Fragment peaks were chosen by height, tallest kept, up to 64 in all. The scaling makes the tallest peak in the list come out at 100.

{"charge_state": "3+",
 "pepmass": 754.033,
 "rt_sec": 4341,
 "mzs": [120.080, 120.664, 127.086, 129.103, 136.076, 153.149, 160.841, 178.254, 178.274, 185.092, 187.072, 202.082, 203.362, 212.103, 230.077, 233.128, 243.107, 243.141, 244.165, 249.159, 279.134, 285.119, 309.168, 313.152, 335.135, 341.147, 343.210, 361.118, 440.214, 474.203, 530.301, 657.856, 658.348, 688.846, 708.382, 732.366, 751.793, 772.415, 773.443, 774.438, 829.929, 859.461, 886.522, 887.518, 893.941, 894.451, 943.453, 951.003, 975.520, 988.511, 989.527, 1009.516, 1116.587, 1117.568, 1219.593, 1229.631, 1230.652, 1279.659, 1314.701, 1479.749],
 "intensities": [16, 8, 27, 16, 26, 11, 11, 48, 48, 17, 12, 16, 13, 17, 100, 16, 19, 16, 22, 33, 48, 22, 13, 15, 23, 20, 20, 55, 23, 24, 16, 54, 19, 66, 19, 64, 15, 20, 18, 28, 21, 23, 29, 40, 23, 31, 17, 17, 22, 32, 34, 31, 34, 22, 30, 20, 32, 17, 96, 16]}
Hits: {"(+43.01)-DAMLENQTPELFQDVNKPK": "speculative, 35%"}
Neutral mass: 2259.077 Da
Identified fragments:
120.080: Imm-F
129.103: y1-H2O
202.082: a2
230.077: b2
244.165: y2
361.118: b3
474.203: b4
657.856: y11^2
708.382: y12^2
772.415: y13^2
893.941: y15^2
975.520: y8
1314.701: y11

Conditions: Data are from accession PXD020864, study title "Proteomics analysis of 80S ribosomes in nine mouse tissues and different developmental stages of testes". The sample under study is from Mus musculus. Enzyme: trypsin. Instrument used: Orbitrap Fusion Lumos. Fragmentation used: HCD.